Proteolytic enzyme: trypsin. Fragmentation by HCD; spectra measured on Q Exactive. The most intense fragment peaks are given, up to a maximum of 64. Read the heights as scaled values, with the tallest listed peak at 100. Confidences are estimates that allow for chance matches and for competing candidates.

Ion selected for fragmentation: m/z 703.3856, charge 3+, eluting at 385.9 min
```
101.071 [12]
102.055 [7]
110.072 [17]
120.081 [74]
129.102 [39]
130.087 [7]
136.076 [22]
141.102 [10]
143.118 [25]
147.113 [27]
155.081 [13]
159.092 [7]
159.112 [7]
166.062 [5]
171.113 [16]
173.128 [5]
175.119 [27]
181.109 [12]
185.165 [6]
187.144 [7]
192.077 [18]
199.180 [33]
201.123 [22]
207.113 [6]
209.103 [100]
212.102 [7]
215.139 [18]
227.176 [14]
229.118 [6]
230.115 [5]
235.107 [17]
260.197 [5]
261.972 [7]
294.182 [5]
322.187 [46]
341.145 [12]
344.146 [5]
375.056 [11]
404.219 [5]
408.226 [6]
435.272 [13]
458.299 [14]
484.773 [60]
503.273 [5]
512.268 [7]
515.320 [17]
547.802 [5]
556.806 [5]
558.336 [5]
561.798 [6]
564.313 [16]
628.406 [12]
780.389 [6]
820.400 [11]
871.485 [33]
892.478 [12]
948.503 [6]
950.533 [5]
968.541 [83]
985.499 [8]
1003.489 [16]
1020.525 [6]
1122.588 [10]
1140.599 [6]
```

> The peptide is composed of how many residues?
Number of residues: 20.

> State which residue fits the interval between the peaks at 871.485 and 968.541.
The spacing of 97.056 matches proline (P), whose residue mass is 97.053.

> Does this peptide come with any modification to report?
No modifications to list.

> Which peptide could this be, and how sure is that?
AHIIEKDFSVPGGELGPTLK [0.99]

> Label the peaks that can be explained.
147.113 [y1]; 260.197 [y2]; 458.299 [y4]; 515.320 [y5]; 628.406 [y6]; 871.485 [y9]; 968.541 [y10]; 484.773 [y10++]; 950.533 [y18++]; 209.103 [b2]; 322.187 [b3]; 435.272 [b4]; 564.313 [b5]; 404.219 [b7++]; 1140.599 [b10]; 129.102 [y1-H2O]; 130.087 [y1-NH3]; 512.268 [b9-H2O++]; 1122.588 [b10-H2O]; 561.798 [b10-H2O++]; 181.109 [a2]; 143.118 [internal LG-CO]; 155.081 [internal PG]; 171.113 [internal LG]; 187.144 [internal TL-CO]; 199.180 [internal II-CO]; 207.113 [internal FS-CO]; 212.102 [internal PGG]; 215.139 [internal TL]; 227.176 [internal II]; 235.107 [internal FS]; 341.145 [internal PGGE]; 102.055 [E immonium]; 110.072 [H immonium]; 120.081 [F immonium]